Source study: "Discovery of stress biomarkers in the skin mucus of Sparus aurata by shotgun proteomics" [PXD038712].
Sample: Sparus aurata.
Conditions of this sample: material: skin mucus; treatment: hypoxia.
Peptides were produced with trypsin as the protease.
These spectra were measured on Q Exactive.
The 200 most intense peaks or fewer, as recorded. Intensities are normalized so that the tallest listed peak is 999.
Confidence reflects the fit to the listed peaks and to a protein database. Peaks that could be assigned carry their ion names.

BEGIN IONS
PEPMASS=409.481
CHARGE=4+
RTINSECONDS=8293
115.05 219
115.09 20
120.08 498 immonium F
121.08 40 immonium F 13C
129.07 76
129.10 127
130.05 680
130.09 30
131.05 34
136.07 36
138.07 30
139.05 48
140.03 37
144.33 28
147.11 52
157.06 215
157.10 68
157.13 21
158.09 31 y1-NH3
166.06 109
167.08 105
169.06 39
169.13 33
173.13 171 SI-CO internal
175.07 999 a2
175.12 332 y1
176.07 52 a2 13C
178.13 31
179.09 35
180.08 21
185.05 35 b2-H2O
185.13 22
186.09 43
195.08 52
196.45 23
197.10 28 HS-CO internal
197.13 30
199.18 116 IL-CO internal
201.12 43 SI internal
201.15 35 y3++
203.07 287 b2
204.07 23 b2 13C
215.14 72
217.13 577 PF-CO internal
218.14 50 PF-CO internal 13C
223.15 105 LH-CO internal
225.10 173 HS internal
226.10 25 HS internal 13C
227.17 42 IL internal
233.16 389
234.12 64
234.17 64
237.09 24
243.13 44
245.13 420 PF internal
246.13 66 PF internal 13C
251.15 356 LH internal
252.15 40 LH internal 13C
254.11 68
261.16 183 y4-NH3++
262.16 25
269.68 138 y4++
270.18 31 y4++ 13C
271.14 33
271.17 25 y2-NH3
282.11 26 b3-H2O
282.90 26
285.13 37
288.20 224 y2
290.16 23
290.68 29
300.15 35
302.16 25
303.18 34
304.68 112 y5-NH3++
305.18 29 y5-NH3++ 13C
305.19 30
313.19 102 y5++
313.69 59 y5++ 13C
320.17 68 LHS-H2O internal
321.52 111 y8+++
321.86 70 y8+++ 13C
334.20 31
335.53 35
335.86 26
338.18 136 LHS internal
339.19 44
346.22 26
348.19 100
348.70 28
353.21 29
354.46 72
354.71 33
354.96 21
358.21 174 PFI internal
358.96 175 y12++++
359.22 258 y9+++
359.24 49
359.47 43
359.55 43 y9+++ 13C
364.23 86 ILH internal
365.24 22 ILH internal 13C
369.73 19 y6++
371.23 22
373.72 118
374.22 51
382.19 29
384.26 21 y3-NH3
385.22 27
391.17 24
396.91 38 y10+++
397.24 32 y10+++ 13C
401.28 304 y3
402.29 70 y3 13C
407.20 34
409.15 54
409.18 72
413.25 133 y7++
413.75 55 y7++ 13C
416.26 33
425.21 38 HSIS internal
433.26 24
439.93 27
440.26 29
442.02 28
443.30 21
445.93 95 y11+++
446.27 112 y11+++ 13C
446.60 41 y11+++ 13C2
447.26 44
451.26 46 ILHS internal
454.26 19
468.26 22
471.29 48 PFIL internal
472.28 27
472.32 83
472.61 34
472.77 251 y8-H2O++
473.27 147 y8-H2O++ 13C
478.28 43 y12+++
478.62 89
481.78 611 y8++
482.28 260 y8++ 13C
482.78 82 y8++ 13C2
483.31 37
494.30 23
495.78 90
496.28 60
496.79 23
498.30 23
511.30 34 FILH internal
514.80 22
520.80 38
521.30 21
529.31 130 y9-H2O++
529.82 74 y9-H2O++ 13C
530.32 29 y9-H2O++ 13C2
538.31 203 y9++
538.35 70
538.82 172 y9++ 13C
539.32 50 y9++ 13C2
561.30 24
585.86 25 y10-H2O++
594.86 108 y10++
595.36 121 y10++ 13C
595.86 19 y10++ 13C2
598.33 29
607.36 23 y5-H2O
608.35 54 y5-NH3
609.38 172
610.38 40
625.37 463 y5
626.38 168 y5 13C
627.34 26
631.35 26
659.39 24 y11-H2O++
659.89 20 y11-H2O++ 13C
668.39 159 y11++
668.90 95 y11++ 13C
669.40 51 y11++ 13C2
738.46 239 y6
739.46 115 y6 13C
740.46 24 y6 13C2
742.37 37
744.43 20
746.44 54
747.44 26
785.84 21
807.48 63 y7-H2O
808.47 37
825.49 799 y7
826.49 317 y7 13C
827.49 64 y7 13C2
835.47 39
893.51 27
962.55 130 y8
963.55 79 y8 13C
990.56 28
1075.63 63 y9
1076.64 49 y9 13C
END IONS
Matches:
* DSPFILHSISHLIR, probability 99%
Molecular formula: C75H119N21O20; Backbone bonds with an ion: 12 of 13; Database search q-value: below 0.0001; From protein: Protein FAM111A-like (LOC115589220, A0A671UJ99); Position in protein: 464-477; Species: Sparus aurata; Neutral mass: 1633.895 Da; Order not fixed by the main ion series: D1-S2